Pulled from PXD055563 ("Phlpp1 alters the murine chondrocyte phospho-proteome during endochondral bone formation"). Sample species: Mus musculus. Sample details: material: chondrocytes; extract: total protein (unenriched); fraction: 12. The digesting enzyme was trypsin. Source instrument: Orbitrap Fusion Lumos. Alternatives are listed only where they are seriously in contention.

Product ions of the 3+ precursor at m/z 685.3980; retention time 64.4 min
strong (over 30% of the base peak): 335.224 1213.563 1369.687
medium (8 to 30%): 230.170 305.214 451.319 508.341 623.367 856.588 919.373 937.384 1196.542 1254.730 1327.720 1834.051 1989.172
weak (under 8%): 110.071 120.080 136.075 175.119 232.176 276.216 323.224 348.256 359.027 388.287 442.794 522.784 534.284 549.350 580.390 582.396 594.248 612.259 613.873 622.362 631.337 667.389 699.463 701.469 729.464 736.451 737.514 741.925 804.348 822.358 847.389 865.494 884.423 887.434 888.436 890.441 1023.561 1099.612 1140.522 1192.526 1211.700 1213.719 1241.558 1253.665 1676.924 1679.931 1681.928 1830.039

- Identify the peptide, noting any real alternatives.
  [+304.2071]-K[+304.2071]FM[+15.9949]GTELN[+0.9840]GK[+304.2071]
ID confidence: confident
Lower-ranked matches: nothing close

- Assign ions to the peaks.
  {"immonium F": 120.080, "cleaved tag": 305.214, "b2^2": 442.794, "y1": 451.319, "y2": 508.341, "y3": 623.367, "y4": 736.451, "b1": 737.514, "a2": 856.588, "y5": 865.494, "y7": 1023.561, "y9-CH4SO": 1253.665, "b6-CH4SO": 1254.730}